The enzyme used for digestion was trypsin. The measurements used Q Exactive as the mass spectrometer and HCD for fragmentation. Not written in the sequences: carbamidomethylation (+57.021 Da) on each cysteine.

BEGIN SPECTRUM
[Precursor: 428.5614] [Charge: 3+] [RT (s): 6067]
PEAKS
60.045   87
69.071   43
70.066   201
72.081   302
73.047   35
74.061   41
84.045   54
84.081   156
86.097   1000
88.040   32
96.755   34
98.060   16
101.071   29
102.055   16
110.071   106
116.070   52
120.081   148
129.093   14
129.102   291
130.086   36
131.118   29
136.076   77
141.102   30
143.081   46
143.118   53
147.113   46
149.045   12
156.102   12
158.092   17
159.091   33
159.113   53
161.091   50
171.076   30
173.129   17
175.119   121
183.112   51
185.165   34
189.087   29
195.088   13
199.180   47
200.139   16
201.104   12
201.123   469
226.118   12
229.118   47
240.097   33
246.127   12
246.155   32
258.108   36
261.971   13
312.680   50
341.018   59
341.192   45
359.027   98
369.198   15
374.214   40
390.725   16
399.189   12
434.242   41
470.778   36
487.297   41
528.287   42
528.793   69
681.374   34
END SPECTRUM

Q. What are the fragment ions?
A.
175.119: y1
246.155: y2
374.214: y3
487.297: y4
312.680: y5++
681.374: y6
341.192: y6++
390.725: y7++
434.242: y8++
528.287: y10++
229.118: b2
399.189: b8++
158.092: y1-NH3
88.040: a1
201.123: a2
161.091: internal ST-CO
171.076: internal ST-H2O
189.087: internal ST
195.088: internal GH
60.045: imm S
72.081: imm V
74.061: imm T
84.045: imm Q-NH3
86.097: imm L/I
101.071: imm Q
110.071: imm H

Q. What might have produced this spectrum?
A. DLSTSVGHLQAR - 0.99

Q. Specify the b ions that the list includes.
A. b2 and b8.

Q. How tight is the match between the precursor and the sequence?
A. The calculated m/z comes out at 428.5616, for an error of -0.5 ppm.

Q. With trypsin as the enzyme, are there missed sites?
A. Zero missed sites.